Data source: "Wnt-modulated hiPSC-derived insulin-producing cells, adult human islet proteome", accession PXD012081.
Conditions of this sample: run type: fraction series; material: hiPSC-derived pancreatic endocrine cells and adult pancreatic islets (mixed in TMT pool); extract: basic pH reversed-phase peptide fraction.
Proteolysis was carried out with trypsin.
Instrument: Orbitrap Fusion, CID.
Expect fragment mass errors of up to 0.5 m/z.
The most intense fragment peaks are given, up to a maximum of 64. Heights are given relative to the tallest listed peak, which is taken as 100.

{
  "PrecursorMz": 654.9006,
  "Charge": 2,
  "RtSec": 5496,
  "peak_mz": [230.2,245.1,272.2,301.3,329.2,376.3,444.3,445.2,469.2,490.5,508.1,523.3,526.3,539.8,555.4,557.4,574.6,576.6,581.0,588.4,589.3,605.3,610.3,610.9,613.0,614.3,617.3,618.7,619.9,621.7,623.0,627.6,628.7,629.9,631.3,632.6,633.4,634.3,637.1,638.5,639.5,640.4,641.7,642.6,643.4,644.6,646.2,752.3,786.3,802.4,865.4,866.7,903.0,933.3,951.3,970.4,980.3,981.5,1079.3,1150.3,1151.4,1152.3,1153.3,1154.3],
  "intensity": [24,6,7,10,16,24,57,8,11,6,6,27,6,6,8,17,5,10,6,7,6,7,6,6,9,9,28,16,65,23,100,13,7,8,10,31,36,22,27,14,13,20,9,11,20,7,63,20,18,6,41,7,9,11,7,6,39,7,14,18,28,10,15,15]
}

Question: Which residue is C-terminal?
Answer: Lysine, symbol K.

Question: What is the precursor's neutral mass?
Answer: First m/z − 1.00728, then × 2: 1307.787 Da.

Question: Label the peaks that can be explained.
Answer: 376.3 y1 +K[+229.1629] | 523.3 y2 +F | 752.3 y4 +TQ | 865.4 y5 +L | 980.3 y6 +D | 329.2 b1 +[+229.1629]-V | 444.3 b2 +D | 557.4 b3 +L | 786.3 b5 +TQ | 633.4 y3-18 | 640.4 b4-18 | 301.3 a1 | 646.2 p-18^2 | 445.2 b2 13C | 981.5 y6 13C

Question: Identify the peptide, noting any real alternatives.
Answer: [+229.1629]-VDLTQFK[+229.1629]
Conf.: strong, 95%
Other possibilities: n/a

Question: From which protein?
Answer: Ketohexokinase (KHK, P50053), residues 128 to 134.

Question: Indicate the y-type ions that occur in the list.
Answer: y1, y2, y4, y5 and y6.

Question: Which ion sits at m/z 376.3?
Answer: m/z 376.3 is due to y1, that is, the last residue (K), charge 1+.

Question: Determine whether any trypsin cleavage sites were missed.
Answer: The peptide contains none.